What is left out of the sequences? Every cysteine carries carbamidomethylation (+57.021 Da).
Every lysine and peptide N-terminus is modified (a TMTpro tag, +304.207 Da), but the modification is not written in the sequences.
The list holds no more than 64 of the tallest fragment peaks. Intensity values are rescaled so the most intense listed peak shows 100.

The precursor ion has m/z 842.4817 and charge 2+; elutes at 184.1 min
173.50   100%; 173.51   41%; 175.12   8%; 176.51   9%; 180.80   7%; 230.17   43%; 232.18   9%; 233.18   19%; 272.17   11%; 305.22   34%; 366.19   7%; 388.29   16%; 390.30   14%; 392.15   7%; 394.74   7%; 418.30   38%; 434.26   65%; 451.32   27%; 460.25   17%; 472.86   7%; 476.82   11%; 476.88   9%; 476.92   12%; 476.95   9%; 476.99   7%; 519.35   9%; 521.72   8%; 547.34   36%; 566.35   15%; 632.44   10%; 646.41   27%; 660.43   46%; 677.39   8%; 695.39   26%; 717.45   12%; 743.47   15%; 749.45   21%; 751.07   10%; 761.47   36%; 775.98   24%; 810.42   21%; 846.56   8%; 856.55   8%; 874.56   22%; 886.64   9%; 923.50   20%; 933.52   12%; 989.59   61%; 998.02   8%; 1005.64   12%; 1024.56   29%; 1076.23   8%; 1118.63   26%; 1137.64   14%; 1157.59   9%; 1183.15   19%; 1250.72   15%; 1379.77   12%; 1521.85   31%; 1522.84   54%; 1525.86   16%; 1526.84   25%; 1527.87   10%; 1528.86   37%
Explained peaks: b1 at 434.26, b6 at 989.59, b3 at 660.43, b2 at 547.34, b4 at 761.47, tag ion at 305.22, y6 at 1024.56, b7 at 1118.63, y3 at 695.39, b8^2 at 775.98, b5 at 874.56, y4 at 810.42, y5 at 923.50, b4-H2O at 743.47, y2 at 566.35, y8 at 1250.72, y7 at 1137.64, a3 at 632.44, a2 at 519.35, b5-H2O at 856.55, y3-H2O at 677.39
Interpretation: ELLTLDEKD, 90%
Modifications: only the fixed ones; Precursor error: -5.9 ppm; Bond coverage: 8 of 8; From protein: Small ribosomal subunit protein uS4 (Rps9, Q6ZWN5); Protein positions: 59-67; Protein's organism: Mus musculus; Peptide ends: one end was not made by the enzyme

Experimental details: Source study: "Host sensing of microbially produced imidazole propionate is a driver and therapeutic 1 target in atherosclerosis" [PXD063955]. The sample material stems from Mus musculus. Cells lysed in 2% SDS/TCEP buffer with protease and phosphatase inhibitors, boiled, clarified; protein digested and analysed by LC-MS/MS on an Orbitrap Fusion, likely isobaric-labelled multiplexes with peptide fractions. Protein digestion was performed with trypsin. Instrument: Orbitrap Fusion, HCD.